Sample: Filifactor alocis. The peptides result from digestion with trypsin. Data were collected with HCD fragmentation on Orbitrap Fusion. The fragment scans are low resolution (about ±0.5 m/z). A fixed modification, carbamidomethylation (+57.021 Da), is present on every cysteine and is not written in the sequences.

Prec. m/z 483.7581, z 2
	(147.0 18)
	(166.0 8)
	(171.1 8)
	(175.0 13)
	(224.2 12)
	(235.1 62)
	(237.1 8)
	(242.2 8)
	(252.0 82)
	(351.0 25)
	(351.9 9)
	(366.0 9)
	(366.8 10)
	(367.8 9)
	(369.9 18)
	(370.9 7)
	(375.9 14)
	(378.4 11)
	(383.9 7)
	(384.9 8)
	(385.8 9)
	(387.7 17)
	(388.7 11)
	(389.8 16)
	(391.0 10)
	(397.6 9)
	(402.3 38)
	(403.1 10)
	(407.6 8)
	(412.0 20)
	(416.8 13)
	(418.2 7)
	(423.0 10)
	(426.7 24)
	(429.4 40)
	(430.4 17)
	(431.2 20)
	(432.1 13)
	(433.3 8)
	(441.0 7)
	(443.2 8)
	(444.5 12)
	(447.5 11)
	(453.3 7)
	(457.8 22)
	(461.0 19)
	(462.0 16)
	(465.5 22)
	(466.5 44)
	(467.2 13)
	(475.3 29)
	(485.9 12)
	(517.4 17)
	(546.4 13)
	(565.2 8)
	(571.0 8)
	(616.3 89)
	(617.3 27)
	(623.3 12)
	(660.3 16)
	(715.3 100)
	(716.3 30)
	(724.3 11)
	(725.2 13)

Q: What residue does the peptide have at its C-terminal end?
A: Arginine, symbol R.

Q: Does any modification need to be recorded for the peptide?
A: Modifications to report: none.

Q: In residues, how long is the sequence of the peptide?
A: 8 residues long.

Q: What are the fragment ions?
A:
175.0: y1
224.2: a2
235.1: b2-NH3
252.0: b2
351.0: b3
351.9: b3+i
402.3: y3
403.1: y3+i
426.7: y7²⁺
517.4: y4
565.2: b5
616.3: y5
617.3: y5+i
660.3: b6-H2O
715.3: y6
716.3: y6+i

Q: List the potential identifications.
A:
* NHVVDINR (confidence 0.99)

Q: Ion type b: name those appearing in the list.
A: b2, b3 and b5.

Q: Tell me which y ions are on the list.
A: y1, y3, y4, y5, y6 and y7.

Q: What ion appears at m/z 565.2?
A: The ion b5 accounts for m/z 565.2: the first 5 residues (NHVVD), charge 1+.